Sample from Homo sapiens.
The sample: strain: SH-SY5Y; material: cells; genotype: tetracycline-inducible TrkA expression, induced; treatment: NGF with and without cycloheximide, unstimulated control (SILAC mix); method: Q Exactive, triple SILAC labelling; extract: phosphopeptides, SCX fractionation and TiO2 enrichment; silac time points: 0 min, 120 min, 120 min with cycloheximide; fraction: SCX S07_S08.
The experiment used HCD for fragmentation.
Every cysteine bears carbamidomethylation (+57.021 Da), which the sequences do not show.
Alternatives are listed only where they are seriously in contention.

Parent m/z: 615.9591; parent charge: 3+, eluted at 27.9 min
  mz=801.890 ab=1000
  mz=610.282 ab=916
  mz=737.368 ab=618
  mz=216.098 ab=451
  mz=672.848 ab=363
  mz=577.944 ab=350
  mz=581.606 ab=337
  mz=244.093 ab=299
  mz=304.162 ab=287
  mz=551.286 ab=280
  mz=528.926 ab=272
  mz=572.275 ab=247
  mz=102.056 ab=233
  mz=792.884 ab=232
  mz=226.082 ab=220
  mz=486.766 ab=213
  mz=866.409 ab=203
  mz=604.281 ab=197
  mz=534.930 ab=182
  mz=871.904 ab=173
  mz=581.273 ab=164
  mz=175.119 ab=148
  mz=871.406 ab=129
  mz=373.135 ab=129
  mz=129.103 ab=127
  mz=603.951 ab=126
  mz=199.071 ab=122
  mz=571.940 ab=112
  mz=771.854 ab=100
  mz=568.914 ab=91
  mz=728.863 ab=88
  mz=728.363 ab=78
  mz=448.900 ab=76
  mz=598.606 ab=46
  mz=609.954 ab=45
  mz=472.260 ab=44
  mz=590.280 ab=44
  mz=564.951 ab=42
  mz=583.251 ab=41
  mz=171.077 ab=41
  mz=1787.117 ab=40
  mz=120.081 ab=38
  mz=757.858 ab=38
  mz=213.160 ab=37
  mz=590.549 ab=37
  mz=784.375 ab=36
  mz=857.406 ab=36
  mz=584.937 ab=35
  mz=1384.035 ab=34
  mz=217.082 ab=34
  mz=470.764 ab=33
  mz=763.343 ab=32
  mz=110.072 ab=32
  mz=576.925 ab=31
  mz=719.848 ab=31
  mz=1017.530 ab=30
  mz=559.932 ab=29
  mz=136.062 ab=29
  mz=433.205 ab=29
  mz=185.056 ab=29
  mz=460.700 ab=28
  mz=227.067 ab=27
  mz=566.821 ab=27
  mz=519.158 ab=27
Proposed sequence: NEEEDKEAAQLREER (confidence 99%)
Calculated mass: 1844.8500 Da | Share of listed intensity explained: 71% | Bond coverage: 9 of 14 | From protein: Elongation factor 1-delta (EEF1D, P29692) | Taxon: Homo sapiens | Residues whose order the peaks leave open: D5-K6, A8-R12
Ions assigned:
| m/z | ion |
|---|---|
| 102.056 | immonium E |
| 175.119 | y1 |
| 216.098 | a2 |
| 226.082 | b2-H2O |
| 227.067 | b2-NH3 |
| 244.093 | b2 |
| 304.162 | y2 |
| 373.135 | b3 |
| 433.205 | y3 |
| 486.766 | y8^2+ |
| 534.930 | y13^3+ |
| 551.286 | y9^2+ |
| 572.275 | y4-NH3 |
| 577.944 | y14^3+ |
| 609.954 | precursor-H2O^3+ |
| 610.282 | precursor-NH3^3+ |
| 672.848 | y11^2+ |
| 728.363 | y12-H2O^2+ |
| 728.863 | y12-NH3^2+ |
| 737.368 | y12^2+ |
| 763.343 | b13-NH3^2+ |
| 771.854 | b13^2+ |
| 792.884 | y13-H2O^2+ |
| 801.890 | y13^2+ |
| 857.406 | y14-H2O^2+ |
| 866.409 | y14^2+ |